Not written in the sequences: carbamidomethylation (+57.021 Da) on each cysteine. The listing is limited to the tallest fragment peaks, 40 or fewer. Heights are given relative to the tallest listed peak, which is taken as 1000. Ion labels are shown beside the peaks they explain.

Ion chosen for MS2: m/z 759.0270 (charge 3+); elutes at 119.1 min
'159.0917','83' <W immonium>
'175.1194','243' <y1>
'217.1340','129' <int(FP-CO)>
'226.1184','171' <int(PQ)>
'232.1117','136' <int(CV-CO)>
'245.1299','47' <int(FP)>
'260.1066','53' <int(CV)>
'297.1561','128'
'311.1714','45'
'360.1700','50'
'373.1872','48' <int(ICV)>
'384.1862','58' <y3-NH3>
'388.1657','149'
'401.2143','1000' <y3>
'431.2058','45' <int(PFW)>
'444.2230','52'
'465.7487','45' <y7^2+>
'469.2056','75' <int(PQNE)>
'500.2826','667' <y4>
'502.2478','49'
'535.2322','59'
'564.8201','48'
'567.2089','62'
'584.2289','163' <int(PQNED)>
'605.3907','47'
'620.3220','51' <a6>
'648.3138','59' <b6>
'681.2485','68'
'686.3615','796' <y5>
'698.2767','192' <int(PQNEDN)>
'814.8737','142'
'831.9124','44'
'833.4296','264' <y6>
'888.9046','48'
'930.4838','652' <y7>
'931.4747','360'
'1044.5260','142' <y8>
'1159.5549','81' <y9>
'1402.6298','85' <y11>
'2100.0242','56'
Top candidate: GAICVFPQNEDNPFWVPER (confidence 0.99)
Modifications: only the fixed ones
Elemental formula: C103H147N27O30S
Monoisotopic mass: 2274.0528 Da
Intensity explained: 79%
Bond coverage: 10 of 18
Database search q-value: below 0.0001
Residues the ladder does not order: G1-F6, P7-Q8, N9-E10, P17-E18

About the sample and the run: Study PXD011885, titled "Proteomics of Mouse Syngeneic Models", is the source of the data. Sample species: Mus musculus. Sample details: strain: LLCsr; tumor type: lung cancer; extract: membrane-enriched fraction. For digestion, trypsin was used. Instrument: Q Exactive (fragmentation by HCD).